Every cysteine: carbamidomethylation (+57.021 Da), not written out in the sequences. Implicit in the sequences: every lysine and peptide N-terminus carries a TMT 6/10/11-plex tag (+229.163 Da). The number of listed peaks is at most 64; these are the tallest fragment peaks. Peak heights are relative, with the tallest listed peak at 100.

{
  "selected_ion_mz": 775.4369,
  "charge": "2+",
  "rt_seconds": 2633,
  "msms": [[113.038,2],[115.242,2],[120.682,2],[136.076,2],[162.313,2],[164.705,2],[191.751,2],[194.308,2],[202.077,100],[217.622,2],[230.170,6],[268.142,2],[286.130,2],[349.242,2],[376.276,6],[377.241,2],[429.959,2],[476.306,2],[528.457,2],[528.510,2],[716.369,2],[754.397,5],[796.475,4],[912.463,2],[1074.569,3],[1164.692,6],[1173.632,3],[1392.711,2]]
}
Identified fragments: immonium Y = 136.076, whole tag = 230.170, a_1 = 349.242, y_1 = 376.276, b_1 = 377.241, b_2 = 476.306, b_4 = 754.397, y_5 = 796.475, b_6 = 912.463, y_7 = 1074.569, y_8 = 1173.632
Candidate: FVYDASYVK, 0.99
Elemental formula: C69[13C]8H114N12[15N]2O19; Theoretical neutral mass: 1548.8594 Da; Error: -0.1 ppm; Bonds covered: 5 of 8; Protein: SusC/RagA family TonB-linked outer membrane protein (AOB46_06790, A0A0N0IX52); Order not fixed by the main ion series: Y3-D4, A5-S6, Y7-V8

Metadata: Species sampled: Chryseobacterium sp. P567. Recorded for this sample: strain: WX1; material: cells; time: 24 h; medium: doxycycline degradation medium. Proteolysis: trypsin. Note that the data were acquired on Orbitrap Exploris 480 with HCD fragmentation.